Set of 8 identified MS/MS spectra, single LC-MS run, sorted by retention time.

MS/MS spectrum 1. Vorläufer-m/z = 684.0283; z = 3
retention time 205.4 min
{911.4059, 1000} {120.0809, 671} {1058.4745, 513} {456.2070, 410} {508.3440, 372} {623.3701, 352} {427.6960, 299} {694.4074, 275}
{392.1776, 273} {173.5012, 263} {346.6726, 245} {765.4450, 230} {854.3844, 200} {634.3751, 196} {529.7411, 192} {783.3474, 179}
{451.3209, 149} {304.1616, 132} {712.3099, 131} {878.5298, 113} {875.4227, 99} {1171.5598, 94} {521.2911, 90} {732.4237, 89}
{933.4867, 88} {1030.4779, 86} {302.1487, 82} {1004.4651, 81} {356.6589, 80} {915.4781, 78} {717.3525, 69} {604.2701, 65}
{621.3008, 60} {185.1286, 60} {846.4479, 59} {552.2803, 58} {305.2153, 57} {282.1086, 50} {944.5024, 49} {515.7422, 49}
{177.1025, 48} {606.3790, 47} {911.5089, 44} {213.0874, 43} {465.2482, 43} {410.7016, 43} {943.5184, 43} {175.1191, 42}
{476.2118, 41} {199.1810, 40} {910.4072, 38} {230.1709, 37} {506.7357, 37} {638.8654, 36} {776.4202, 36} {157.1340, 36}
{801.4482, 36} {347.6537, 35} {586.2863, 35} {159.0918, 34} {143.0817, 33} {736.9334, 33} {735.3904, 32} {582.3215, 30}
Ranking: {"[TMTpro]-C[Carbamidomethyl]SC[Carbamidomethyl]AAGFLLAADGK[TMTpro] with an M+1 precursor": "99%"}
Mods: a TMTpro tag on the N-terminus, carbamidomethylation on C1, carbamidomethylation on C3 and a TMTpro tag on K14; Protein match: Fibulin-2 (Fbln2, P37889); Taxon: Mus musculus; Order not fixed by the main ion series: none
Peak assignments: 120.0809 = immonium F; 143.0817 = internal AA; 157.1340 = internal LA-CO; 185.1286 = internal LA; 305.2153 = tag ion; 451.3209 = y1; 465.2482 = b1; 508.3440 = y2; 552.2803 = b2; 623.3701 = y3; 694.4074 = y4; 712.3099 = b3; 765.4450 = y5; 783.3474 = b4; 854.3844 = b5; 878.5298 = y6; 911.4059 = b6; 1030.4779 = a7; 1058.4745 = b7; 1171.5598 = b8

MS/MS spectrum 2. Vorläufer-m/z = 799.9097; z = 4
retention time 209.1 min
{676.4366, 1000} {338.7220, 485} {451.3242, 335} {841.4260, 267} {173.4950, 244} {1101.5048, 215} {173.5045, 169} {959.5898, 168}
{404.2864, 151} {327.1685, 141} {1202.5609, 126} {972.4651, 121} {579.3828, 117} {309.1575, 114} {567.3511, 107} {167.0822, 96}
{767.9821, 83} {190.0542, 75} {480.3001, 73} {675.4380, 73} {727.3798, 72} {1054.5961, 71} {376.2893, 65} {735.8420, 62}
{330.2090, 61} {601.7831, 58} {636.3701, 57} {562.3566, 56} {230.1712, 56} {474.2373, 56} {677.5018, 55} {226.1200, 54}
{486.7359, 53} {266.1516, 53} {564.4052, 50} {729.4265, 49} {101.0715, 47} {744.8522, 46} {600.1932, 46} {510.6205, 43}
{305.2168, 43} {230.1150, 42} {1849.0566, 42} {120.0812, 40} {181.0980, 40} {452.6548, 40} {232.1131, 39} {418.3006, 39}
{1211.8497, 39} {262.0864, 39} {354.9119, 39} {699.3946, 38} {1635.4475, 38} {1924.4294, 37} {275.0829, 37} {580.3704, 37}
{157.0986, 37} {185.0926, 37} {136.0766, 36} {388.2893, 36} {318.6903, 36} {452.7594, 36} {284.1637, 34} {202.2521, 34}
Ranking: {"[TMTpro]-VYC[Carbamidomethyl]NMETGQTC[Carbamidomethyl]VFP[Oxidation]TQPSVPQK[TMTpro] with an M+1 precursor": "90%"}
Mods: a TMTpro tag on the N-terminus, carbamidomethylation on C3, carbamidomethylation on C11, oxidation on P14 and a TMTpro tag on K22; Protein match: Collagen alpha-1(I) chain (Col1a1, P11087); Taxon: Mus musculus; Order not fixed by the main ion series: G8-Q16, P17-V19
Peak assignments: 101.0715 = immonium Q; 120.0812 = immonium F; 136.0766 = immonium Y; 157.0986 = internal PS-CO; 167.0822 = internal PS-H2O; 185.0926 = internal PS; 226.1200 = internal QP; 230.1150 = internal QT; 262.0864 = internal TC[Carbamidomethyl]; 266.1516 = internal PSV-H2O; 275.0829 = internal C[Carbamidomethyl]N; 284.1637 = internal PSV; 305.2168 = tag ion; 309.1575 = internal TQP-H2O; 327.1685 = internal TQP; 330.2090 = y3-NH3++; 338.7220 = y3++; 376.2893 = a1; 404.2864 = b1; 451.3242 = y1; 480.3001 = y6++; 562.3566 = y2-NH3; 567.3511 = b2; 579.3828 = y2; 676.4366 = y3; 727.3798 = b3; 841.4260 = b4; 959.5898 = y6; 972.4651 = b5; 1101.5048 = b6; 1202.5609 = b7

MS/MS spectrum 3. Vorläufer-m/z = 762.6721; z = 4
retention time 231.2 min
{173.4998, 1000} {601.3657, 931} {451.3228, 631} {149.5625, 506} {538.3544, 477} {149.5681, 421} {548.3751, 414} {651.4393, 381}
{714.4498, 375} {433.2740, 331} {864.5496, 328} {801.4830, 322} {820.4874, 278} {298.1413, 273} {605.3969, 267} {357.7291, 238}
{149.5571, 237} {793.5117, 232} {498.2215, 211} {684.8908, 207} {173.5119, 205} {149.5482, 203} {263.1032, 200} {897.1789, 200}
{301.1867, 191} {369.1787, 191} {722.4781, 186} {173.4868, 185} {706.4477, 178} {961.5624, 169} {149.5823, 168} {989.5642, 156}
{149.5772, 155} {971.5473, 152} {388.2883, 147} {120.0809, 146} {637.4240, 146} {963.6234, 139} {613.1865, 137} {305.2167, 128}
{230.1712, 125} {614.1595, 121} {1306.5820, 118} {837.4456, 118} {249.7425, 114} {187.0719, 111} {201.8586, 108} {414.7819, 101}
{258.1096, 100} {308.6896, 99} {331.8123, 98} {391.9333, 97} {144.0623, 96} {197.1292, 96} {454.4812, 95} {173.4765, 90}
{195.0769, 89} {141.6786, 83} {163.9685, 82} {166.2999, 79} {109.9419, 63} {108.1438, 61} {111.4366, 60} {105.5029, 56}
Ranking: {"[TMTpro]-GAPAISSTPAEAELAGEGISINTGPK[TMTpro] with an M+1 precursor": "90%"}
Mods: a TMTpro tag on the N-terminus and a TMTpro tag on K26; Protein match: Phosducin-like protein (Pdcl, Q9DBX2); Taxon: Mus musculus; Order not fixed by the main ion series: G1-A2, P3-A4, S7-T8, P9-I21
Peak assignments: 258.1096 = internal AGE; 298.1413 = internal PAE; 305.2167 = tag ion; 369.1787 = internal PAEA; 433.2740 = b2; 451.3228 = y1; 498.2215 = internal PAEAE; 548.3751 = y2; 601.3657 = b4; 605.3969 = y3; 706.4477 = y4; 714.4498 = b5; 801.4830 = b6; 820.4874 = y5; 961.5624 = a8; 971.5473 = b8-H2O; 989.5642 = b8

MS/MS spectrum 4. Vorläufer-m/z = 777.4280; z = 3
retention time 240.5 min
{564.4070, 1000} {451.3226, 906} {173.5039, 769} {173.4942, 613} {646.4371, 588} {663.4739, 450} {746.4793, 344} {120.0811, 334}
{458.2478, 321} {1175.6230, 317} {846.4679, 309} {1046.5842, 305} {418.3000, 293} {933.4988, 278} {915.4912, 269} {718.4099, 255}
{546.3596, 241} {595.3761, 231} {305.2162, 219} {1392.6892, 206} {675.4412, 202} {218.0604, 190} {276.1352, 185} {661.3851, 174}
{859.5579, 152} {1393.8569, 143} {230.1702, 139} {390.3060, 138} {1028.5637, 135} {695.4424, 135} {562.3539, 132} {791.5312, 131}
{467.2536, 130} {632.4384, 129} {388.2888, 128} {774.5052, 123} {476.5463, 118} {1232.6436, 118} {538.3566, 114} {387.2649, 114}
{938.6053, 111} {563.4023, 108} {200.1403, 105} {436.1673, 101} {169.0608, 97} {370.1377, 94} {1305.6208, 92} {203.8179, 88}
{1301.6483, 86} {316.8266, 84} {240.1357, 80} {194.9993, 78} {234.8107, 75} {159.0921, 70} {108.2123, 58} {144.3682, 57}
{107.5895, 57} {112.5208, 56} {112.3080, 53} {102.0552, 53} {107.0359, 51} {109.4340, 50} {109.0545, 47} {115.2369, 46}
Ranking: {"[TMTpro]-IQN[Deamidated]GQSLEGC[Carbamidomethyl]FQVIK[TMTpro]": "99%"}
Mods: a TMTpro tag on the N-terminus, deamidation on N3, carbamidomethylation on C10 and a TMTpro tag on K15; Protein match: Ubiquitin-like modifier-activating enzyme 6 (Uba6, Q8C7R4); Taxon: Mus musculus; Order not fixed by the main ion series: none
Peak assignments: 102.0552 = immonium E; 120.0811 = immonium F; 218.0604 = internal GC[Carbamidomethyl]; 276.1352 = internal FQ; 305.2162 = tag ion; 390.3060 = a1; 418.3000 = b1; 436.1673 = internal C[Carbamidomethyl]FQ; 451.3226 = y1; 546.3596 = b2; 564.4070 = y2; 661.3851 = b3; 663.4739 = y3; 718.4099 = b4; 774.5052 = y4-NH3; 791.5312 = y4; 846.4679 = b5; 915.4912 = b6-H2O; 933.4988 = b6; 938.6053 = y5; 1028.5637 = b7-H2O; 1046.5842 = b7; 1175.6230 = b8; 1232.6436 = b9; 1392.6892 = b10

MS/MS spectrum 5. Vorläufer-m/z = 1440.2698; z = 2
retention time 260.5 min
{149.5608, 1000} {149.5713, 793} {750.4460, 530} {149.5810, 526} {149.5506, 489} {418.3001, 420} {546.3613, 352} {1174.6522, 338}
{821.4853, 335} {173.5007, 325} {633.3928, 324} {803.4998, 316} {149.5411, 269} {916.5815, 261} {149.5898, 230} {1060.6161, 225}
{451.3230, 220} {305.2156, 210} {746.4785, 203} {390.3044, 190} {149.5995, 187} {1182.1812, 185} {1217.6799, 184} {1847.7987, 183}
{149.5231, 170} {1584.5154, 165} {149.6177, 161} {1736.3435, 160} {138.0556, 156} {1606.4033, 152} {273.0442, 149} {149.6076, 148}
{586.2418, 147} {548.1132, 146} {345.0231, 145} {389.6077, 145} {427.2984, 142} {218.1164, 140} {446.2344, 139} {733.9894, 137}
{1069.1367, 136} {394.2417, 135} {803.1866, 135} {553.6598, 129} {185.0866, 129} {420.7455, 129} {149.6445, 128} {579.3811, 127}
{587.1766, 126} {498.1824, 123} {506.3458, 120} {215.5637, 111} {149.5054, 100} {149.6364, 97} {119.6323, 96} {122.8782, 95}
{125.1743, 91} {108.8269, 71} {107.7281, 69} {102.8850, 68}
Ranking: {"[TMTpro]-IQSLGLGEDWSVDGGPAAAGGGQK[TMTpro] with an M+1 precursor": "99%"}
Mods: a TMTpro tag on the N-terminus and a TMTpro tag on K24; Order not fixed by the main ion series: G7-D9, W10-D13, P16-A18
Peak assignments: 305.2156 = tag ion; 390.3044 = a1; 418.3001 = b1; 451.3230 = y1; 546.3613 = b2; 579.3811 = y2; 633.3928 = b3; 746.4785 = b4; 750.4460 = y5; 803.4998 = b5; 821.4853 = y6; 916.5815 = b6; 1060.6161 = y9; 1174.6522 = y11; 1217.6799 = b9

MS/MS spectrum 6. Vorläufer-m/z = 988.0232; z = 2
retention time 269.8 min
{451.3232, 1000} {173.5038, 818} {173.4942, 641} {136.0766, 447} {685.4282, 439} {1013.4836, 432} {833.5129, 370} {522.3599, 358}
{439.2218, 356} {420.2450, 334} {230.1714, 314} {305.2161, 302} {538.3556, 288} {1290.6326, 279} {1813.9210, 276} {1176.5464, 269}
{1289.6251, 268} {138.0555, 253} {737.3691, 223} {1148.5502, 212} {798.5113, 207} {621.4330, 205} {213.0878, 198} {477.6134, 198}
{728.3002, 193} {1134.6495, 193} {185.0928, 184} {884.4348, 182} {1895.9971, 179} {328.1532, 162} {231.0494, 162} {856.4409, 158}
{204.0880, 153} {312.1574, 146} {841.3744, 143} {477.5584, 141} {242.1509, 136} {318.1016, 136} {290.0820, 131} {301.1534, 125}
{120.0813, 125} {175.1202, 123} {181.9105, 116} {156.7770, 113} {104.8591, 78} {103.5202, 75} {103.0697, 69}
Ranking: {"[TMTpro]-DTSEFEYLFSK[TMTpro] with an M+1 precursor": "99%"}
Mods: a TMTpro tag on the N-terminus and a TMTpro tag on K11; Protein match: Formin-1 (Fmn1, Q05860); Taxon: Mus musculus; Order not fixed by the main ion series: T2-E4
Peak assignments: 120.0813 = immonium F; 136.0766 = immonium Y; 305.2161 = tag ion; 420.2450 = b1; 451.3232 = y1; 538.3556 = y2; 685.4282 = y3; 737.3691 = b4; 798.5113 = y4; 856.4409 = a5; 884.4348 = b5; 1013.4836 = b6; 1148.5502 = a7; 1176.5464 = b7; 1289.6251 = b8; 1290.6326 = b8 isotope

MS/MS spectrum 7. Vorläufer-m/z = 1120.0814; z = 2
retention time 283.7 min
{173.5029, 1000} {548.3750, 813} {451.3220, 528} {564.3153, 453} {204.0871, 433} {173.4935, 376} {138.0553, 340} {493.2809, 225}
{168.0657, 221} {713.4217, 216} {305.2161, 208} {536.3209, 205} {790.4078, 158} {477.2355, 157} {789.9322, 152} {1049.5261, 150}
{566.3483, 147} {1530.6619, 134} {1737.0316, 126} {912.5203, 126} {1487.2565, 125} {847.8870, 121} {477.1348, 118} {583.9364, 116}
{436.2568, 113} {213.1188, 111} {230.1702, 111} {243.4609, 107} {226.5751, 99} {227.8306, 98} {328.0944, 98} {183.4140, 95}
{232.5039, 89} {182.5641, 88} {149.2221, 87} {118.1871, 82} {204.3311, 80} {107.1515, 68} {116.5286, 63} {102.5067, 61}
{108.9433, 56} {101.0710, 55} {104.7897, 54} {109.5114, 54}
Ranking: {"[TMTpro]-MGAPEAGMAEYLFDK[TMTpro] with an M+1 precursor": "99%"}
Mods: a TMTpro tag on the N-terminus and a TMTpro tag on K15; Protein match: Ferritin heavy chain (Fth1, P09528); Taxon: Mus musculus; Order not fixed by the main ion series: P4-E5, A6-M8, A9-L12
Peak assignments: 305.2161 = tag ion; 436.2568 = b1; 451.3220 = y1; 477.2355 = internal AEYL; 493.2809 = b2; 536.3209 = a3; 564.3153 = b3; 566.3483 = y2; 713.4217 = y3; 790.4078 = b5; 1049.5261 = b8

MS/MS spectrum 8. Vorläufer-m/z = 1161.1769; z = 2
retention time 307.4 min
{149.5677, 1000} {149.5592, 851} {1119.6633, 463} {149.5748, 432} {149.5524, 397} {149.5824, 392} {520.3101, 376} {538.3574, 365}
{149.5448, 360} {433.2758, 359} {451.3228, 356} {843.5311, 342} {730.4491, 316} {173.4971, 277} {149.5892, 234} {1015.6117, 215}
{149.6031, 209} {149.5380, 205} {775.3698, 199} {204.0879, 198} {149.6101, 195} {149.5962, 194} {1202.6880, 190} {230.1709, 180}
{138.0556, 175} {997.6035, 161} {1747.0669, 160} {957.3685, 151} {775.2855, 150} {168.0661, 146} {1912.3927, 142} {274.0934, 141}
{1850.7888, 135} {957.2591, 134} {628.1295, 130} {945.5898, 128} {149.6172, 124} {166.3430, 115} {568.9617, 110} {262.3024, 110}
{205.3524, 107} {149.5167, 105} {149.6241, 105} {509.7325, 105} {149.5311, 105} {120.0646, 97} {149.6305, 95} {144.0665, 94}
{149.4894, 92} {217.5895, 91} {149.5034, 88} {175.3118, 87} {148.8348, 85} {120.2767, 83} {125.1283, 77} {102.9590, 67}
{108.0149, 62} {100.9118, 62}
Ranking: {"[TMTpro]-QSPLITAWPEELISK[TMTpro] with an M+1 precursor": "99%"}
Mods: a TMTpro tag on the N-terminus and a TMTpro tag on K15; Protein match: GDH/6PGL endoplasmic bifunctional protein (H6pd, Q8CFX1); Taxon: Mus musculus; Order not fixed by the main ion series: P3-L4, T6-A7, P9-I13
Peak assignments: 433.2758 = b1; 451.3228 = y1; 520.3101 = b2; 538.3574 = y2; 730.4491 = b4; 843.5311 = b5; 997.6035 = b7-H2O; 1015.6117 = b7; 1119.6633 = y7

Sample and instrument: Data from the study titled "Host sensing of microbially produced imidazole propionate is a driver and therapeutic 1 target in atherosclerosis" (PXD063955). Origin (species): Mus musculus. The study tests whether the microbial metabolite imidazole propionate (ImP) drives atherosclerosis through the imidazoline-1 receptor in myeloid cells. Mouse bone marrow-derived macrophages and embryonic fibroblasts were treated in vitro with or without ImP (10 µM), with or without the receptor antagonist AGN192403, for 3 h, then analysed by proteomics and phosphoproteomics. Peptides were generated by digestion with trypsin. Instrument used: Orbitrap Fusion. Fragmentation used: HCD.